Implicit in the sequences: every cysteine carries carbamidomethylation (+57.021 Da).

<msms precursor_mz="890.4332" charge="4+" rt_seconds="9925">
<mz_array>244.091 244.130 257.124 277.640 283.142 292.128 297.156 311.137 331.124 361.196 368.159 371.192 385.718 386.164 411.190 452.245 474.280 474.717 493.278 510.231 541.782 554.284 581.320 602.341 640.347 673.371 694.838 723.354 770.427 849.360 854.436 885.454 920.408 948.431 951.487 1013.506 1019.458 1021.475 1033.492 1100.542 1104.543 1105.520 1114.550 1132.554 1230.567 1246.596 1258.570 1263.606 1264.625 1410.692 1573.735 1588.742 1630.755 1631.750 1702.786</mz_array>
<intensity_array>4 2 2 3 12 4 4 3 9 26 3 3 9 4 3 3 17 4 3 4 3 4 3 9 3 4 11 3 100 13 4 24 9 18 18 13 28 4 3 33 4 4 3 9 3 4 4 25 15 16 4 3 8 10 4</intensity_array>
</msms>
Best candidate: FDKEEEAVAIANAAEVGLAGYFYSQDPAQIWR - 99%
Mods: none | Formula: C162H236N40O51 | Monoisotopic mass: 3557.7103 Da | Error: -1.9 ppm | Explained intensity: 78% | Cleavages seen: 17 of 31 | From protein: Succinate-semialdehyde dehydrogenase, mitochondrial (Aldh5a1, Q8BWF0) | Location: 437-468 | Taxon: Mus musculus | Residues the ladder does not order: F1-A7, A11-A13, A14-E15, V16-A19, Y21-F22, W31-R32
What each peak is: 770.427 (y6); 1100.542 (y9); 1019.458 (b9); 361.196 (y2); 1263.606 (y10); 885.454 (y7); 948.431 (b8); 474.280 (y3); 849.360 (b7); 1013.506 (y8); 283.142 (YF-CO internal); 694.838 (b13^2+); 1631.750 (y13 isotope); 602.341 (y4); 1132.554 (b10); 331.124 (SQD internal); 385.718 (y6^2+); 1630.755 (y13); 673.371 (y5); 244.091 (QD internal); 386.164 (NAAE internal); 297.156 (PAQ internal); 474.717 (b8^2+); 1573.735 (y12); 292.128 (AGY internal); 510.231 (b9^2+); 311.137 (YF internal); 1588.742 (b15); 371.192 (EAVA internal); 368.159 (GYF internal); 257.124 (ANA internal); 244.130 (DK internal)

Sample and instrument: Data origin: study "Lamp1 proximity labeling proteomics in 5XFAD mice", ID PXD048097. Organism of origin: Mus musculus. The protease here was trypsin. The measurements used Q Exactive as the mass spectrometer and HCD for fragmentation.